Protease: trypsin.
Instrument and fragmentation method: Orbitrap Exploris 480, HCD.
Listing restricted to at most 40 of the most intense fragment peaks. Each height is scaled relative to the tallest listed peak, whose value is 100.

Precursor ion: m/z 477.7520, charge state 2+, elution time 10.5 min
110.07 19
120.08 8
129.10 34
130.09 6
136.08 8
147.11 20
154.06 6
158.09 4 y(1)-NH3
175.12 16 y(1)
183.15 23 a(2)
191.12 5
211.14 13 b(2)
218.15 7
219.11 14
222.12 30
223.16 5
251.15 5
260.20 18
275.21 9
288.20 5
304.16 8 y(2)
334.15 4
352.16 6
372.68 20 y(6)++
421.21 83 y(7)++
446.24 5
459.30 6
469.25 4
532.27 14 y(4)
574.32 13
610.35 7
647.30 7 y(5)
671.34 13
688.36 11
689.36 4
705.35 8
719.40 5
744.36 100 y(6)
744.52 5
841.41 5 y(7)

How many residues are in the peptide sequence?
It has 8 residues.

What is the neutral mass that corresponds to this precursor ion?
953.489 Da, where the mass equals 2 times (m/z − 1.00728).

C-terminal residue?
Residue: arginine (R).

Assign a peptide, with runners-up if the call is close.
LPPDVEER
Confidence: confident

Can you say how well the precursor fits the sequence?
The computed m/z is 477.7482; the error is therefore +8.0 ppm.

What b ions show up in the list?
b2.

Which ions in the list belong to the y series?
y1, y2, y4, y5, y6 and y7.